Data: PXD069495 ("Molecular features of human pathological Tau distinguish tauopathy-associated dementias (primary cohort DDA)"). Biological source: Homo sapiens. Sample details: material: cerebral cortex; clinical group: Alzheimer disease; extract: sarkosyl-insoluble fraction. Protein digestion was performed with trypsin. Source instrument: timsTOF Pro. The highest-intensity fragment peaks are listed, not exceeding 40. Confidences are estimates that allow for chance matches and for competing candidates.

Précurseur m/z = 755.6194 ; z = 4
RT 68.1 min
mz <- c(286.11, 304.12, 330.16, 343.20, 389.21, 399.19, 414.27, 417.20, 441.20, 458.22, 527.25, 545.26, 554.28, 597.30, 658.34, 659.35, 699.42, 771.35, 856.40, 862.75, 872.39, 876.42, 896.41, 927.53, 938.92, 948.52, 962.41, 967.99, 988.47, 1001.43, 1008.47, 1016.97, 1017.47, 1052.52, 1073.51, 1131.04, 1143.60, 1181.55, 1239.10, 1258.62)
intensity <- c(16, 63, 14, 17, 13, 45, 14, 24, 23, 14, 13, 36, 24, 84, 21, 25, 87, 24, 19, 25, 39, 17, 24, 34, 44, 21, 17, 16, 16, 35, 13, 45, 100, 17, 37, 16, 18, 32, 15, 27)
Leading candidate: SDTLQITDLGVSGAREEFVETC[+71.0371]PSEHK 99%
Chemical formula: C127H203N35O48S
Monoisotopic mass: 3018.4240 Da
Precursor error: +8.1 ppm
Bonds covered: 13 of 26
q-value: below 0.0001
From protein: Microtubule-associated protein 2 (MAP2, P11137)
Residues: 1252-1278
Organism: Homo sapiens
Order not fixed by the main ion series: S1-T3, S12-V19, P23-K27
Labelled peaks:
1017.47 y18++ 13C
597.30 y5
304.12 b3
399.19 b4-H2O
1016.97 y18++
938.92 y16++
872.39 y7
1073.51 y19++
545.26 b5
1001.43 y8
1181.55 y21++
417.20 b4
771.35 y6
658.34 b6
856.40 b8-H2O
1143.60 b11
343.20 internal TLQ
286.11 b3-H2O
988.47 y17++
1131.04 y20++
389.21 a4
1008.47 y18-NH3++
527.25 b5-H2O